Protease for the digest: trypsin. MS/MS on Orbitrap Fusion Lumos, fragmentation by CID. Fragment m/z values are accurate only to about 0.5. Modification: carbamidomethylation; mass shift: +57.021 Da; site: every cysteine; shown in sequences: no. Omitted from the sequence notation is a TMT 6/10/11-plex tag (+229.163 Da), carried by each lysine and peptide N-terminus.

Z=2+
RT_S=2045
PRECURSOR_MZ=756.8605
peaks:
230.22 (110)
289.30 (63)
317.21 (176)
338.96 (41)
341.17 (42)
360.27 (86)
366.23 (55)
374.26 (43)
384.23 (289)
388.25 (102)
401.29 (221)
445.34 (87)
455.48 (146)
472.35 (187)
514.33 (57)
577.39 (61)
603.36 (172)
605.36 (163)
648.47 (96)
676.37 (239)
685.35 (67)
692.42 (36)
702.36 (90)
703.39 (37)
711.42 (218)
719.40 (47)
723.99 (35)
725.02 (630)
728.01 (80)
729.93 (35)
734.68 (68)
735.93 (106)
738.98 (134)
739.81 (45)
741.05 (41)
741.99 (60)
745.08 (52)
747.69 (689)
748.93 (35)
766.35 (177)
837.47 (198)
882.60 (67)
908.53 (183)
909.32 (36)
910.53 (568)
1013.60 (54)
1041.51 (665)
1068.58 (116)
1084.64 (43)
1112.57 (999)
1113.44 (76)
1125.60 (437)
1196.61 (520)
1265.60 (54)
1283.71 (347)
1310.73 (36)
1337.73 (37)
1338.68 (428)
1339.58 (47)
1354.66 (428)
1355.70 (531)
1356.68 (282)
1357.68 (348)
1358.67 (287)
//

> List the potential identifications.
SAGCAAYMAPER (secure, 99%)

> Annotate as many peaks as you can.
| m/z | ion |
|---|---|
| 289.30 | a1 |
| 317.21 | b1 |
| 360.27 | a2 |
| 388.25 | b2 |
| 401.29 | y3 |
| 445.34 | b3 |
| 472.35 | y4 |
| 577.39 | a4 |
| 603.36 | y5 |
| 605.36 | b4 |
| 648.47 | a5 |
| 676.37 | b5 |
| 719.40 | a6 |
| 747.69 | precursor-H2O²⁺ |
| 766.35 | y6 |
| 837.47 | y7 |
| 882.60 | a7 |
| 908.53 | y8 |
| 910.53 | b7 |
| 1013.60 | a8 |
| 1041.51 | b8 |
| 1068.58 | y9 |
| 1084.64 | a9 |
| 1112.57 | b9 |
| 1113.44 | b9+i |
| 1125.60 | y10 |
| 1196.61 | y11 |
| 1310.73 | a11 |
| 1338.68 | b11 |
| 1339.58 | b11+i |